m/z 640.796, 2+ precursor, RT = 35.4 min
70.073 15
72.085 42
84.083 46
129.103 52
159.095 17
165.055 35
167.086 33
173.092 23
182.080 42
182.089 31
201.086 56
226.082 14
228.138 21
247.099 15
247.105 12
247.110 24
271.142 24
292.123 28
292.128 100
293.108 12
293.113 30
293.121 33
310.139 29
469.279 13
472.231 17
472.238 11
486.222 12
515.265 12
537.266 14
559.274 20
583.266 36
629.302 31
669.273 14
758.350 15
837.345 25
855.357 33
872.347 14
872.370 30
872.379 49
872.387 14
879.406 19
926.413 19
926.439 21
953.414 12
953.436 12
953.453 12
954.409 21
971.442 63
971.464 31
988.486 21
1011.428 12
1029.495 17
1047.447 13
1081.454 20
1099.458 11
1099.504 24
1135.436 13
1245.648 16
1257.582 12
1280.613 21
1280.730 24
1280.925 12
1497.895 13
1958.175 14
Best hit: AEKWNENVQY, probability 0.99
Modifications: none
Monoisotopic mass: 1279.5833 Da
Matched intensity: 29%
Bond coverage: 7 of 9
Protein match: Origin recognition complex subunit 4 (ORC4, O43929)
Observed mass: 1279.577 Da
Matched peaks: 173.092 is a2+, 182.080 is y1+, 201.086 is b2+, 292.128 is y2-H2O+, 293.113 is y2-NH3+, 310.139 is y2+, 515.265 is b4+, 629.302 is b5+, 758.350 is b6+, 855.357 is b7-NH3+, 872.387 is b7+, 953.453 is b8-H2O+, 971.464 is b8+, 1099.504 is b9+

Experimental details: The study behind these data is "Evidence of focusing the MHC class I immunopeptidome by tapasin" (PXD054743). The sample analysed here came from Homo sapiens. Conditions of this sample: strain: LCL 721.220; material: B-lymphoblast cell line; genotype: HLA-B*44:02 with tapasin; extract: MHC class I immunoaffinity purified peptides, acid eluted; fraction: 2. Protease treatment was omitted before the peptides were measured. Spectra from TripleTOF 5600.